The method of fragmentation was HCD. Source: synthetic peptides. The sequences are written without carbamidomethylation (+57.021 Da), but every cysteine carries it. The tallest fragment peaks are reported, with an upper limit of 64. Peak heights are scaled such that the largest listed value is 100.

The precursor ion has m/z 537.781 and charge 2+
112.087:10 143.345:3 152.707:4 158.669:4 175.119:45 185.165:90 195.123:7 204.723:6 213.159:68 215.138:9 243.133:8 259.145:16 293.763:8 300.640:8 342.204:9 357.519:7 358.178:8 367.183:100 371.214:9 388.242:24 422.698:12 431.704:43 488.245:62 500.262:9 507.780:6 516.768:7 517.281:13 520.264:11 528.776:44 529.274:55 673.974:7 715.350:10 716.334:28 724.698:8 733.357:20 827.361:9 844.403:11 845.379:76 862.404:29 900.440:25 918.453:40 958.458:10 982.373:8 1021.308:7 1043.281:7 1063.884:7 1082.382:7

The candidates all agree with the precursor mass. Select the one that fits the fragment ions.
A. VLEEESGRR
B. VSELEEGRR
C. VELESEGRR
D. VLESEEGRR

D, peptide VLESEEGRR.

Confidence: very strong
Peak annotations:
ion	m/z
y6^2	367.183
a2	185.165
y7-NH3	845.379
b2	213.159
y8^2	488.245
parent-H2O^2 iso1	529.274
y1	175.119
parent-H2O^2	528.776
y7^2	431.704
y7	862.404
y6-NH3	716.334
b8	900.440
y3	388.242
y6	733.357
y4^2	259.145
y4	517.281
y7-H2O^2	422.698
R-NH3 immonium	112.087
y8-NH3	958.458
y6-H2O	715.350
y3-NH3	371.214
y4-NH3	500.262
internal-LE-CO	215.138
b3	342.204
internal-LE	243.133
y6-H2O^2	358.178